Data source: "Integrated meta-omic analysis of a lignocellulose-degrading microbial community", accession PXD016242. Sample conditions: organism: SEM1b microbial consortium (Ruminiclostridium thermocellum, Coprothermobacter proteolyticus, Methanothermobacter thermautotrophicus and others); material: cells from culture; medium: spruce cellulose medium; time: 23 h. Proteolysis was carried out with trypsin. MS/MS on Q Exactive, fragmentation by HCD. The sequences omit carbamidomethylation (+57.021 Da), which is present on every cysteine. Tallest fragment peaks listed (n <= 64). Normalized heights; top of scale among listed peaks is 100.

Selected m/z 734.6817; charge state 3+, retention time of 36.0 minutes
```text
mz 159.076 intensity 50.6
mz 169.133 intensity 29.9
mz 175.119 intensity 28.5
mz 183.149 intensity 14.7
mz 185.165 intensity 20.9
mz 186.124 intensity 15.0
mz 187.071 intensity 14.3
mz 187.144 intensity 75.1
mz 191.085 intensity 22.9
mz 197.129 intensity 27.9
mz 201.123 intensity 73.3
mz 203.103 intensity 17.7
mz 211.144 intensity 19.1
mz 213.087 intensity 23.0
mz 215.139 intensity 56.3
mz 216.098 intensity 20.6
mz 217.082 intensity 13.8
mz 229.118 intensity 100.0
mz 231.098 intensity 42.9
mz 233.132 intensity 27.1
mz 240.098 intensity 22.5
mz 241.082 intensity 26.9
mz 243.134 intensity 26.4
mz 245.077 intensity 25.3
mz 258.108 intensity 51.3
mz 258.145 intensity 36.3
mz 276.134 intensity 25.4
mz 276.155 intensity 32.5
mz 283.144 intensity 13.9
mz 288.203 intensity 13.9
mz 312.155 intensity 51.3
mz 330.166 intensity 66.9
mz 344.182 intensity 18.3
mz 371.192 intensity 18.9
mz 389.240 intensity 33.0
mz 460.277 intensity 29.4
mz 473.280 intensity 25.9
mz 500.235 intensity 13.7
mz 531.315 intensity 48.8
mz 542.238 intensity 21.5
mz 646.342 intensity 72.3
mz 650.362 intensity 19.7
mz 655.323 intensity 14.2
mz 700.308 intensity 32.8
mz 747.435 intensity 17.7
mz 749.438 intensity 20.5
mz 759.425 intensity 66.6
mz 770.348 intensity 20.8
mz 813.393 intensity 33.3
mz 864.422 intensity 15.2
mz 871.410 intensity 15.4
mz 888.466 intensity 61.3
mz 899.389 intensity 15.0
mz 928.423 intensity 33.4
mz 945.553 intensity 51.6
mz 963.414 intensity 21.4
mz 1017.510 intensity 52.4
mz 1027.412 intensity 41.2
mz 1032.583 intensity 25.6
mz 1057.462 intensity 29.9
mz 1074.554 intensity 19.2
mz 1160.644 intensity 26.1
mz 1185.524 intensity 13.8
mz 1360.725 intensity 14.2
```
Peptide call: SAGSM(+15.99)HLLDEQEELDAALQ(+0.98)K
ID confidence: good, 95%
Close rivals: none
Modifications: oxidation on M5 and deamidation on Q19
Molecular formula: C91H148N24O37S
Precursor mass error: +3.4 ppm
Bond coverage: 14 of 19
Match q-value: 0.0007
Ions assigned: b2+ at 159.076; b3+ at 216.098; internal DAA at 258.108; y2-H2O+ at 258.145; y2+ at 276.155; internal LDAA at 371.192; y3+ at 389.240; y4+ at 460.277; internal QEEL at 500.235; y5+ at 531.315; y6+ at 646.342; b7+ at 700.308; y7+ at 759.425; b8+ at 813.393; b9-CH4SO+ at 864.422; y8+ at 888.466; b9+ at 928.423; y9+ at 1017.510; b10+ at 1057.462; b11+ at 1185.524